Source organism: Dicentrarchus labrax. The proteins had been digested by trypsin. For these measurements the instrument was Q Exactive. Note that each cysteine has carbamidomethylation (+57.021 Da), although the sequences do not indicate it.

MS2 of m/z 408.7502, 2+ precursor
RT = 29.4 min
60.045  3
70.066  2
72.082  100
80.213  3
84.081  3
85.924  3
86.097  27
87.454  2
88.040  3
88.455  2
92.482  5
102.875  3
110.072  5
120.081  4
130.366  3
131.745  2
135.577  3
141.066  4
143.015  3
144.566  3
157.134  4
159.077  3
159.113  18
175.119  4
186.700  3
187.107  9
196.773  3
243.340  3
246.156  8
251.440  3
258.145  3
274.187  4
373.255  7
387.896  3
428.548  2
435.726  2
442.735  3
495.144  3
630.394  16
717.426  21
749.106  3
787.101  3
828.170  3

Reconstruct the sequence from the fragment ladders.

The precursor has m/z 408.7502 and charge 2+, which gives a neutral mass of 815.486 Da.

y-ion ladder, read starting at the C-terminus, from H2O plus a proton (19.018):
y1 175.119: +156.101 = R
y2 274.187: +99.068 = V
y3 373.255: +99.068 = V
y ion 630.394: +257.139 = perhaps E + K, or R + T (order unknown)
y ion 717.426: +87.032 = S
The last y ion falls 99.07 short of MH+, which corresponds to V

b ladder, starting at 1.007 for a proton, read from the N-terminus:
b2 187.107: +186.100 = perhaps S + V (order unknown)
b3 258.145: +71.038 = A

Joining the ladders at b 258.145 and y 373.255: 186.10 = perhaps S + V (order unknown)

So far the sequence reads VSA[186.10 Da]VVR, with masses in place of the unread parts.

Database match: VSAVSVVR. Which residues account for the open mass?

Gap 186.10 -> VS (186.100)
Total: 815.487 Da calculated, 815.486 Da from the precursor.

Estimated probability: 99%
What each peak is: 72.082 (imm. V), 717.426 (y7+), 159.113 (a2+), 630.394 (y6+), 187.107 (b2+), 373.255 (y3+), 274.187 (y2+), 141.066 (int(SA-H2O)), 175.119 (y1+), 258.145 (b3+), 159.077 (int(SA)), 60.045 (imm. S)